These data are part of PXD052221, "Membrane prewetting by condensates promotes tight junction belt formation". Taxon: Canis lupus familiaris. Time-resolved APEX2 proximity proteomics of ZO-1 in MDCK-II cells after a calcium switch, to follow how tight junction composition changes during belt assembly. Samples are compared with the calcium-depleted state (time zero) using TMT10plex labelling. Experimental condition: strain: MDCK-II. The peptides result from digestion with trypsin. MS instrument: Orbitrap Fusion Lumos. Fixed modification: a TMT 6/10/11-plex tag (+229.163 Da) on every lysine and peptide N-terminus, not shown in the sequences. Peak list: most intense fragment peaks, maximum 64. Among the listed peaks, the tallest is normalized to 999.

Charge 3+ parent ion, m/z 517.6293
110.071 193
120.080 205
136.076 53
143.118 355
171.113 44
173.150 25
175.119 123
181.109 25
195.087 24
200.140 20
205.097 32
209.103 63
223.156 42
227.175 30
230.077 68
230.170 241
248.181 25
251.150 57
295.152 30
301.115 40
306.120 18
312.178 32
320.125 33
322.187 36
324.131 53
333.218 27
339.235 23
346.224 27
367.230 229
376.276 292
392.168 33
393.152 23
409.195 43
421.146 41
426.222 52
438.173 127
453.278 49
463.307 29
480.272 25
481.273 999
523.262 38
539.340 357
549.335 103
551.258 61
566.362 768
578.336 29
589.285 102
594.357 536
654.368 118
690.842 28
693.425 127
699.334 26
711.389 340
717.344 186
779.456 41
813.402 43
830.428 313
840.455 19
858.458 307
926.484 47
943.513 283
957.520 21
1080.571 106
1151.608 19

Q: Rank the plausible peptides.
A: HNIVFGDYK
Certainty: very high, 99%

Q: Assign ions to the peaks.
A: H immonium 110.071; F immonium 120.080; Y immonium 136.076; FG internal 205.097; cleaved tag 230.170; FGD internal 320.125; a1 339.235; b1 367.230; y1 376.276; a2 453.278; b2 481.273; y2 539.340; a3 566.362; b3 594.357; y3 654.368; b4 693.425; y4 711.389; y5 858.458; y6 957.520

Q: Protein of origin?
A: Pachytene checkpoint protein 2 homolog (TRIP13, E2R222), residues 49 to 57.

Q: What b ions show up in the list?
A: b1, b2, b3 and b4.

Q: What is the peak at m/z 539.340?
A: The ion y2 gives the peak at m/z 539.340; it corresponds to the last 2 residues (YK), charge 1+.

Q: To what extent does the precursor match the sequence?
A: The computed m/z is 517.6292; the error is therefore +0.1 ppm.